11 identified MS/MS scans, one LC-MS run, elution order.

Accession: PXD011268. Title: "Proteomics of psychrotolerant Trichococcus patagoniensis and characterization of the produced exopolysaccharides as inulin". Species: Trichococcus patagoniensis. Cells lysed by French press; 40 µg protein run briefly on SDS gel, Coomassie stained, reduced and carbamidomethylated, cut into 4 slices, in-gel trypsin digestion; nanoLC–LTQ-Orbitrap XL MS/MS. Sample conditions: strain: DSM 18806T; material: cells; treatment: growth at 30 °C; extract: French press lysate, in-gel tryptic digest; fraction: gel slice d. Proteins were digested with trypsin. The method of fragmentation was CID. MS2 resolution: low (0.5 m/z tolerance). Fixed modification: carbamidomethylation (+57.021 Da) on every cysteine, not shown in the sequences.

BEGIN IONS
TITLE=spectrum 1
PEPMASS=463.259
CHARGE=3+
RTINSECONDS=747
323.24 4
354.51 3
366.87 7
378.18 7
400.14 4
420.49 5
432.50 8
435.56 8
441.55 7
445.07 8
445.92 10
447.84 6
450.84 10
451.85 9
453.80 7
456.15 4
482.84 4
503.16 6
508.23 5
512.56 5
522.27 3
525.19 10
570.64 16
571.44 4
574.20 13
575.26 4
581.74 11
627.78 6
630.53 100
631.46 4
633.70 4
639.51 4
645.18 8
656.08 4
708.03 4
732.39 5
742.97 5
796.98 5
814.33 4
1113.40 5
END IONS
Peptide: KPVAEMSAAEVKK
Posterior probability: 0.99
Modifications: none
Chemical formula: C60H106N16O19S
Calculated mass: 1386.7541 Da
Intensity explained: 55%
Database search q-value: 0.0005
Taxon: Trichococcus patagoniensis
Assignments: 323.24 is y6^2+; 378.18 is b4-H2O; 432.50 is y8^2+; 503.16 is y4; 525.19 is b5; 574.20 is y5; 575.26 is y5 13C; 581.74 is y11^2+; 630.53 is y12^2+; 645.18 is y6; 656.08 is b6; 732.39 is y7; 814.33 is b8; 1113.40 is b11

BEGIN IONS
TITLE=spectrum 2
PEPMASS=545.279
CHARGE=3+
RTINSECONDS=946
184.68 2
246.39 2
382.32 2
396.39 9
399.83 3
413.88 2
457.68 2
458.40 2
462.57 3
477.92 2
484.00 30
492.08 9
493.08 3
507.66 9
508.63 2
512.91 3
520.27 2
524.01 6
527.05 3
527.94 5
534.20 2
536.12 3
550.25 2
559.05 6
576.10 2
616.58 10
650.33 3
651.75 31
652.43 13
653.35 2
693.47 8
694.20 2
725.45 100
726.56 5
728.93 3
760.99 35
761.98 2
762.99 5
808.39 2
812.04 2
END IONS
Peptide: IAM[+15.9949]ADSDVQRLPSSK
Posterior probability: 0.90
Modifications: oxidation on M3
Chemical formula: C67H116N20O25S
Calculated mass: 1632.8141 Da
Intensity explained: 66%
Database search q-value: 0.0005
Taxon: Trichococcus patagoniensis
Assignments: 457.68 is y8^2+; 484.00 is y13^3+; 507.66 is y14^3+; 559.05 is y10^2+; 616.58 is y11^2+; 651.75 is y12^2+; 725.45 is y13^2+; 760.99 is y14^2+

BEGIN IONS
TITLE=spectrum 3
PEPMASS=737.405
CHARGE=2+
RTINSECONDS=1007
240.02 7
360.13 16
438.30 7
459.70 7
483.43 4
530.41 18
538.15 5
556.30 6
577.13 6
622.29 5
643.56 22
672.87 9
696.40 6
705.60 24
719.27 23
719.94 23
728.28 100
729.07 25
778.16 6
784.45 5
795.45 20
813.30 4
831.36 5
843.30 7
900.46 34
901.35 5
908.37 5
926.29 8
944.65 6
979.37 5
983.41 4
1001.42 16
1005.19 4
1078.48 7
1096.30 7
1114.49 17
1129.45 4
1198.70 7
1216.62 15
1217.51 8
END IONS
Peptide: EKSQTGTVIAVGAGR
Posterior probability: 0.99
Modifications: none
Chemical formula: C61H108N20O22
Calculated mass: 1472.7947 Da
Intensity explained: 61%
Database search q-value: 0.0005
Taxon: Trichococcus patagoniensis
Assignments: 240.02 is b2-H2O; 360.13 is y4; 530.41 is y6; 556.30 is b5-H2O; 643.56 is y7; 672.87 is y14^2+; 728.28 is precursor-H2O^2+; 813.30 is b8-H2O; 831.36 is b8; 843.30 is y9; 900.46 is y10; 901.35 is y10 13C; 944.65 is b9; 983.41 is y11-H2O; 1001.42 is y11; 1114.49 is b11; 1129.45 is y12; 1198.70 is y13-H2O; 1216.62 is y13; 1217.51 is y13 13C

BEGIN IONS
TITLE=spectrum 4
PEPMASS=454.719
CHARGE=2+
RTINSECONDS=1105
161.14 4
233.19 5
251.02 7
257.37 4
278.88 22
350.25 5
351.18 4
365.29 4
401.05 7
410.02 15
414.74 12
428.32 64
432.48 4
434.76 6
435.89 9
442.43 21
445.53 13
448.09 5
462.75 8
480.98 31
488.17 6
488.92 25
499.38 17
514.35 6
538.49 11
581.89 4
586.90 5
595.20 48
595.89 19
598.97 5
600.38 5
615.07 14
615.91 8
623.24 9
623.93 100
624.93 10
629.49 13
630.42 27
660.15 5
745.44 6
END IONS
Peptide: YDMAPVGR
Posterior probability: 0.99
Modifications: none
Chemical formula: C39H61N11O12S
Calculated mass: 907.4222 Da
Intensity explained: 34%
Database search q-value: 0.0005
Taxon: Trichococcus patagoniensis
Assignments: 251.02 is a2; 278.88 is b2; 410.02 is b3; 428.32 is y4; 445.53 is precursor-H2O^2+; 480.98 is b4; 499.38 is y5; 630.42 is y6; 745.44 is y7

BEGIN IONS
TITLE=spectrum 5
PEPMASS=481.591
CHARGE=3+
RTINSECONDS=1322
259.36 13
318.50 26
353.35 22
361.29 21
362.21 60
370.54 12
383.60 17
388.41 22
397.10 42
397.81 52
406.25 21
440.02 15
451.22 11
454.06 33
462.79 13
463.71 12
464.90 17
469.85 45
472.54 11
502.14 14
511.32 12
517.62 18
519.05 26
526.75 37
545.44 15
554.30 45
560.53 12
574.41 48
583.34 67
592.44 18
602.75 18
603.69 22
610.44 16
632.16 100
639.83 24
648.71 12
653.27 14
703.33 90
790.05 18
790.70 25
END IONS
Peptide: HKICNSALQLMK
Posterior probability: 0.99
Modifications: only the fixed ones
Chemical formula: C61H107N19O17S2
Calculated mass: 1441.7534 Da
Intensity explained: 44%
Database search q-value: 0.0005
Taxon: Trichococcus patagoniensis
Assignments: 370.54 is b6^2+; 397.10 is b7-H2O^2+; 406.25 is b7^2+; 462.79 is b8^2+; 502.14 is y4-NH3; 517.62 is b9-H2O^2+; 519.05 is y4; 526.75 is b9^2+; 583.34 is b10^2+; 632.16 is y5; 639.83 is b11-H2O^2+; 648.71 is b11^2+; 653.27 is y11^2+ or b5; 703.33 is y6

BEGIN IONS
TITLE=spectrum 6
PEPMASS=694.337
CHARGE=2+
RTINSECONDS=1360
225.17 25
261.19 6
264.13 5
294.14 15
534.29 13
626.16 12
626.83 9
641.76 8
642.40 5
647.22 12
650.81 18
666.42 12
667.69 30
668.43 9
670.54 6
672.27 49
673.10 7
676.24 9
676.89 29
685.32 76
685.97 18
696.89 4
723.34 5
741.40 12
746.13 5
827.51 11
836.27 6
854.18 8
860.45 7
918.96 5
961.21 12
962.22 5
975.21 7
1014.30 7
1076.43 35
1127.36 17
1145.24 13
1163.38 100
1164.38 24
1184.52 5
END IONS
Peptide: SHSDTNVLCLGGK
Posterior probability: 0.99
Modifications: only the fixed ones
Chemical formula: C56H94N18O21S
Calculated mass: 1386.6562 Da
Intensity explained: 62%
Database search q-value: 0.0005
Taxon: Trichococcus patagoniensis
Assignments: 225.17 is b2; 261.19 is y3; 294.14 is b3-H2O; 534.29 is y5; 647.22 is y6; 650.81 is y12^2+; 685.32 is precursor-H2O^2+; 723.34 is b7-H2O; 741.40 is b7; 746.13 is y7; 836.27 is b8-H2O; 854.18 is b8; 860.45 is y8; 961.21 is y9; 962.22 is y9 13C; 1014.30 is b9; 1076.43 is y10; 1127.36 is b10; 1163.38 is y11; 1164.38 is y11 13C; 1184.52 is b11

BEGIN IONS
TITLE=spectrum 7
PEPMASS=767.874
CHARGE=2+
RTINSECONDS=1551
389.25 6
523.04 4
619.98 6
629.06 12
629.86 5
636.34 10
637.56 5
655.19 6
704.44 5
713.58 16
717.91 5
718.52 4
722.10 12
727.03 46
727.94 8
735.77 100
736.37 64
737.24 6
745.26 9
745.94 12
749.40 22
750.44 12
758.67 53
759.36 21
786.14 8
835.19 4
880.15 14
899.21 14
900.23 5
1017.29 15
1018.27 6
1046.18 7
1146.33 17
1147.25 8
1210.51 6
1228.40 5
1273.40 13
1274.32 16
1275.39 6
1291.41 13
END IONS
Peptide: M[+15.9949]LQEHMIFTGSPK
Posterior probability: 0.99
Modifications: oxidation on M1
Chemical formula: C67H107N17O20S2
Calculated mass: 1533.7320 Da
Intensity explained: 37%
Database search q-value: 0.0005
Taxon: Trichococcus patagoniensis
Assignments: 636.34 is y6; 655.19 is b5; 749.40 is y7; 750.44 is y7 13C; 758.67 is precursor-H2O^2+; 786.14 is b6; 880.15 is y8; 899.21 is b7; 900.23 is b7 13C; 1017.29 is y9; 1046.18 is b8; 1146.33 is y10; 1273.40 is b11-H2O; 1274.32 is y11 or b11-NH3; 1291.41 is b11

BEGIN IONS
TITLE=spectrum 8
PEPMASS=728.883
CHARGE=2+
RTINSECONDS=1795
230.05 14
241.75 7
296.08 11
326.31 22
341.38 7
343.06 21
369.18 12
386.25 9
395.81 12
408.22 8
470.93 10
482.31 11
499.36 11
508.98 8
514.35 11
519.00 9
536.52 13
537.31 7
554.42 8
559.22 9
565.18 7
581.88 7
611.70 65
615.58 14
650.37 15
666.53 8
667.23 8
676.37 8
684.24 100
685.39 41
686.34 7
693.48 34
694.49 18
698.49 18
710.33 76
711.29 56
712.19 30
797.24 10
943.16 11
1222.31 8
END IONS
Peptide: SFPDNVVIAGNPAR
Posterior probability: 0.90
Modifications: none
Chemical formula: C64H101N19O20
Calculated mass: 1455.7470 Da
Intensity explained: 20%
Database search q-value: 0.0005
Taxon: Trichococcus patagoniensis
Assignments: 343.06 is y3; 514.35 is y5; 611.70 is y12^2+; 676.37 is y13-H2O^2+; 698.49 is y7; 797.24 is y8; 943.16 is b9; 1222.31 is y12

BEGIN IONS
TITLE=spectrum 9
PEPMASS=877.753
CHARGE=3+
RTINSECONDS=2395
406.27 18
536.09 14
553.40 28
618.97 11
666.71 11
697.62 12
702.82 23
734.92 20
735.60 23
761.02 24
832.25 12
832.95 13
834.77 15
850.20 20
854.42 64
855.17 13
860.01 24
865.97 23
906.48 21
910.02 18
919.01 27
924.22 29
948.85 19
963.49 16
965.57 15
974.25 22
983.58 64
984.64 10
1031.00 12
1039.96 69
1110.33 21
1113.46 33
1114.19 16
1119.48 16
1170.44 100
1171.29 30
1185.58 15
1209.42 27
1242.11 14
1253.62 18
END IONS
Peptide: CMNFLEEPTDGKVFIDGTEVTTK
Posterior probability: 0.99
Modifications: only the fixed ones
Chemical formula: C114H179N27O40S2
Calculated mass: 2630.2244 Da
Intensity explained: 61%
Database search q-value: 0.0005
Taxon: Trichococcus patagoniensis
Assignments: 536.09 is b4-NH3; 697.62 is y13^2+; 702.82 is b12-H2O^2+; 832.25 is y8-H2O; 834.77 is b14^2+; 850.20 is y8; 854.42 is y16^2+; 910.02 is y17-H2O^2+; 919.01 is y17^2+; 924.22 is b7; 948.85 is b16^2+; 963.49 is y9; 983.58 is y18^2+; 1031.00 is y19-H2O^2+; 1039.96 is y19^2+; 1110.33 is y10; 1113.46 is y20^2+; 1170.44 is y21^2+; 1209.42 is y11

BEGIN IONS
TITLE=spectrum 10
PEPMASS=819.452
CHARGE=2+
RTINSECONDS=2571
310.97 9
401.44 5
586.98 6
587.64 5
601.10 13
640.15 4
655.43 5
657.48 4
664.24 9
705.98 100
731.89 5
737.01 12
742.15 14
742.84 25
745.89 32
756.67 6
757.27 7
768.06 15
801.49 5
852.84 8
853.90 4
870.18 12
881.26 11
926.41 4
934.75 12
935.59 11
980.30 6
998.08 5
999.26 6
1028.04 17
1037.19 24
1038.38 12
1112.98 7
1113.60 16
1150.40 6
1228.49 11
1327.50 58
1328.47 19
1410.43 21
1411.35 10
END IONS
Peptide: NLPYIGVLKTEVYE
Posterior probability: 0.90
Modifications: none
Chemical formula: C77H120N16O23
Calculated mass: 1636.8712 Da
Intensity explained: 66%
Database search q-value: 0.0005
Taxon: Trichococcus patagoniensis
Assignments: 310.97 is y2; 601.10 is b5; 664.24 is b12^2+; 705.98 is y12^2+; 745.89 is b13^2+; 757.27 is b7; 768.06 is y6; 870.18 is b8; 881.26 is y7; 1037.19 is y9; 1038.38 is y9 13C; 1150.40 is y10; 1228.49 is b11; 1327.50 is b12; 1328.47 is b12 13C; 1410.43 is y12; 1411.35 is y12 13C

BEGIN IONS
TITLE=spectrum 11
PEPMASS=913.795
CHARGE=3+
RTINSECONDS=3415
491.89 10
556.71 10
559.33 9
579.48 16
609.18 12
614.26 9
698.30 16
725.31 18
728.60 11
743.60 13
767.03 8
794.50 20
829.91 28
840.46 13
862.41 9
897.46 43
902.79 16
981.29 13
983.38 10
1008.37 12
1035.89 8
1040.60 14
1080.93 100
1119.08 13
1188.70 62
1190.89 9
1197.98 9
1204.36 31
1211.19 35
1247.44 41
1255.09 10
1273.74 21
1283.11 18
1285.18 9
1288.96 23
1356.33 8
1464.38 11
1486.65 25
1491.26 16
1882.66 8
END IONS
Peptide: LSGIQIIDPADYAELDEM[+15.9949]VASFVAR
Posterior probability: 0.90
Modifications: oxidation on M18
Chemical formula: C121H191N29O41S
Calculated mass: 2738.3473 Da
Intensity explained: 34%
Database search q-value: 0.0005
Taxon: Trichococcus patagoniensis
Assignments: 579.48 is y5; 725.31 is b7; 743.60 is b14^2+; 840.46 is b8; 1080.93 is b20^2+; 1197.98 is b22^2+; 1247.44 is b23^2+; 1283.11 is b24^2+; 1486.65 is b14; 1882.66 is y17-NH3